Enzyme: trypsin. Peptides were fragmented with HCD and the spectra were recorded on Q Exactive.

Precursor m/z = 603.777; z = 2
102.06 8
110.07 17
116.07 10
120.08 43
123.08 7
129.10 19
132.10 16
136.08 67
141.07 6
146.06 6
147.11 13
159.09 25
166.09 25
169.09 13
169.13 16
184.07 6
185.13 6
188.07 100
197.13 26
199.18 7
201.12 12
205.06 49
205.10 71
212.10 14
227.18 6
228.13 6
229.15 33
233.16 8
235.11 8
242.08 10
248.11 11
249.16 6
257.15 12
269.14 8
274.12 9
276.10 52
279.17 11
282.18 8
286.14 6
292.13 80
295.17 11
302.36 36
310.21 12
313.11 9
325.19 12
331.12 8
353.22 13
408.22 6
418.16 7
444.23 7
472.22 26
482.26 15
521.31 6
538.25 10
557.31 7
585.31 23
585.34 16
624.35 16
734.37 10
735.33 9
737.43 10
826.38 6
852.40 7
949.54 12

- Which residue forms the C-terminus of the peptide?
  W, that is, tryptophan.

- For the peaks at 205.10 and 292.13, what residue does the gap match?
  The gap comes to 87.03. The residue that fits is serine (S), residue mass 87.03.

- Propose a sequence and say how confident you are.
  #1 M[Oxidation]GAPVIGDSASW - 99%

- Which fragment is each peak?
  - 292.13: y2
- 205.10: y1
- 276.10: b3
- 205.06: b2
- 472.22: b5
- 159.09: imm(W)
- 585.31: b6
- 482.26: internal-PVIGD
- 212.10: b3-CH4SO
- 310.21: internal-PVI
- 325.19: internal-GAPV
- 248.11: a3
- 274.12: y2-H2O
- 735.33: y7
- 331.12: internal-GDSA
- 444.23: a5
- 557.31: a6
- 286.14: internal-IGD
- 408.22: b5-CH4SO
- 521.31: b6-CH4SO
- 141.07: b2-CH4SO
- 826.38: b9-H2O

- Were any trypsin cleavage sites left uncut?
  No site was missed.